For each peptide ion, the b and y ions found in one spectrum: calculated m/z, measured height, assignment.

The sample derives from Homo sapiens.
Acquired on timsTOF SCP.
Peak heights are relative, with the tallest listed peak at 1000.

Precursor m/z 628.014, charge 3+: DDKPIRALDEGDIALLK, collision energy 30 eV
811.923 ... 381 [b15 2+]
762.443 ... 834 [y14 2+]
755.381 ... 604 [b14 2+]
729.451 ... 367 [y7]
719.862 ... 935 [b13 2+]
577.296 ... 863 [b10 2+]
543.806 ... 906 [y10 2+]
512.775 ... 1000 [b9 2+]
373.281 ... 647 [y3]

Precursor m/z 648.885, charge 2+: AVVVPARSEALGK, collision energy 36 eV
1126.658 ... 654 [y11]
1093.636 ... 284 [b11]
1027.589 ... 864 [y10]
980.552 ... 321 [b10]
928.521 ... 679 [y9]
466.302 ... 815 [b5]
270.181 ... 1000 [b3]

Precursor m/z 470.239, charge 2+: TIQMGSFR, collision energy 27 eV
838.424 ... 415 [y7]
725.340 ... 875 [y6]
597.281 ... 875 [y5]
531.260 ... 415 [b5]
466.241 ... 1000 [y4]
409.219 ... 452 [y3]
343.198 ... 361 [b3]
322.187 ... 436 [y2]
215.139 ... 589 [b2]

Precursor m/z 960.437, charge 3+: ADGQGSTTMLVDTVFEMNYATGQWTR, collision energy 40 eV
1096.517 ... 122 [y9]
982.474 ... 988 [y8]
962.425 ... 683 [b10]
748.374 ... 842 [y6]
647.326 ... 1000 [y5]
590.305 ... 329 [y4]

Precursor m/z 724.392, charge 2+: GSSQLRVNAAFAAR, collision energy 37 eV
1131.591 ... 586 [b11]
842.448 ... 444 [b8]
819.447 ... 677 [y8]
720.379 ... 929 [y7]
629.337 ... 657 [b6]
473.235 ... 1000 [b5]
464.262 ... 748 [y4]
360.151 ... 565 [b4]

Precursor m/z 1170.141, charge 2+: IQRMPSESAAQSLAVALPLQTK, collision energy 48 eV
1470.737 ... 93 [b14]
940.583 ... 649 [y9]
770.477 ... 691 [y7]
699.440 ... 990 [y6]
586.356 ... 1000 [y5]